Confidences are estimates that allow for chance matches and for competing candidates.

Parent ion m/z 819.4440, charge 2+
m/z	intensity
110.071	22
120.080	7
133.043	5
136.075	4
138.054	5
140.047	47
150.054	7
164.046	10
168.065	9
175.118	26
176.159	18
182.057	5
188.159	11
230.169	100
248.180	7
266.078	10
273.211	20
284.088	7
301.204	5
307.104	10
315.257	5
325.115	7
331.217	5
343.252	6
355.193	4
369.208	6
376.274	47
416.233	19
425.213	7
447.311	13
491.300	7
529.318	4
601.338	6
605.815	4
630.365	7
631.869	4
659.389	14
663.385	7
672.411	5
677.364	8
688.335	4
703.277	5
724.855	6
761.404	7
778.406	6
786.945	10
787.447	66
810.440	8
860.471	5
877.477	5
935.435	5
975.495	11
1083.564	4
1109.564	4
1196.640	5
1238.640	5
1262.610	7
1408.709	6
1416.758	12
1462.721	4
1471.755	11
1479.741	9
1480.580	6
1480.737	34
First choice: [TMT6plex]-ADLTMVDTADK[TMT6plex]
ID confidence: 0.99
Mods: a TMT 6/10/11-plex tag on the N-terminus and a TMT 6/10/11-plex tag on K11
Calculated monoisotopic mass: 1636.8748 Da
Error: -0.8 ppm
Matched intensity: 35%
Bond coverage: 9 of 10
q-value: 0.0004
Taxon: Nematostella vectensis
Precursor neutral mass: 1636.873 Da
Order not fixed by the main ion series: T8-A9
Fragment assignments: 376.27 [y1], 491.30 [y2], 663.39 [y4], 778.41 [y5], 877.48 [y6], 1109.56 [y8], 301.20 [b1], 416.23 [b2], 529.32 [b3], 630.37 [b4], 761.40 [b5], 860.47 [b6], 975.50 [b7], 1262.61 [b10], 273.21 [a1], 810.44 [precursor-H2O++], 230.17 [whole tag]

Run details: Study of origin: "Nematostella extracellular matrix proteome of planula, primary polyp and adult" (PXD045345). Origin (species): Nematostella vectensis. Sample conditions: material: decellularized mesoglea (extracellular matrix). Digestion protease: trypsin. Acquisition instrument: Q Exactive.